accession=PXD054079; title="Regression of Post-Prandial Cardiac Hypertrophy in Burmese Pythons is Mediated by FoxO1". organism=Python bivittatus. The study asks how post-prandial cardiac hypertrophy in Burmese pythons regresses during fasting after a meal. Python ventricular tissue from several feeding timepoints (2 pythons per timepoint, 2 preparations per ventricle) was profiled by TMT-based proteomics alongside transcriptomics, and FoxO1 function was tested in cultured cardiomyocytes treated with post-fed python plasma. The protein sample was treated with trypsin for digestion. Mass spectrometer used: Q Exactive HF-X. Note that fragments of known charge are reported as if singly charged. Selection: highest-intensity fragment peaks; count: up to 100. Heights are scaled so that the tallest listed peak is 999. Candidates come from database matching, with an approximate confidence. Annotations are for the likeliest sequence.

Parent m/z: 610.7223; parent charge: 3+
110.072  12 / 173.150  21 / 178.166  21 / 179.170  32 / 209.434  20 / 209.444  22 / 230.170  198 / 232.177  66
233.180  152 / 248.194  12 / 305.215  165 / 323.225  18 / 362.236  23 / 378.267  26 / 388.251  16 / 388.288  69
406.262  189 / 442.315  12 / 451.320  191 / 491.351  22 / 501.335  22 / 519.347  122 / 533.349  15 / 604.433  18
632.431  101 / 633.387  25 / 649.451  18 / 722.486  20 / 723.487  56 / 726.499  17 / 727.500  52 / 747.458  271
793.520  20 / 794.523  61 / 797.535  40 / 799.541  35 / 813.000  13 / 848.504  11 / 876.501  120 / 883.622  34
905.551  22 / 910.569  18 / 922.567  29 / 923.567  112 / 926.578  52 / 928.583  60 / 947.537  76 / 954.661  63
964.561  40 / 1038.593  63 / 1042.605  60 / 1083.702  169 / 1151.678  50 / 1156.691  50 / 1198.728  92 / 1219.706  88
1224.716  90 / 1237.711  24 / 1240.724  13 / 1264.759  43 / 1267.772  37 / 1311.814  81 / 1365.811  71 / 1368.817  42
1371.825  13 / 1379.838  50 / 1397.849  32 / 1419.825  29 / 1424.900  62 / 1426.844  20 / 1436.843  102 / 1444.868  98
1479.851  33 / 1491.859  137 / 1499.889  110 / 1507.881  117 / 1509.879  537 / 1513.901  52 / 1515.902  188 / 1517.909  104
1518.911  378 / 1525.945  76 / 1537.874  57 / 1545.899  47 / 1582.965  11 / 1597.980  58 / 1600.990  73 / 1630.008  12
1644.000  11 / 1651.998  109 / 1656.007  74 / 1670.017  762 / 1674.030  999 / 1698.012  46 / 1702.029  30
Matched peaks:
ion	m/z
y1	451.32
y2	883.62
y2^2	442.32
y3	954.66
y4	1083.70
y5	1198.73
y6	1311.81
y7	1424.90
b1	406.26
b2	519.35
b3	632.43
b4	747.46
b5	876.50
b6	947.54
b7	1379.84
y4-H2O^2	533.35
b2-H2O	501.34
a1	378.27
a2	491.35
a3	604.43
a5	848.50
internal EAK(+304.21)	633.39
intact tag	305.22
Top hit: (+304.21)-TLLDEAK(+304.21)K(+304.21)
How sure: firm
PTMs: a TMTpro tag on the N-terminus, a TMTpro tag on K7 and a TMTpro tag on K8 | Precursor mass error: +0.4 ppm | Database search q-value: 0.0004 | From protein: Laminin subunit beta-1 isoform X1 (LAMB1, A0A9F2N2G9) | Residues: 1572-1579 | Protein's organism: Python bivittatus | Stretches of unproven order: none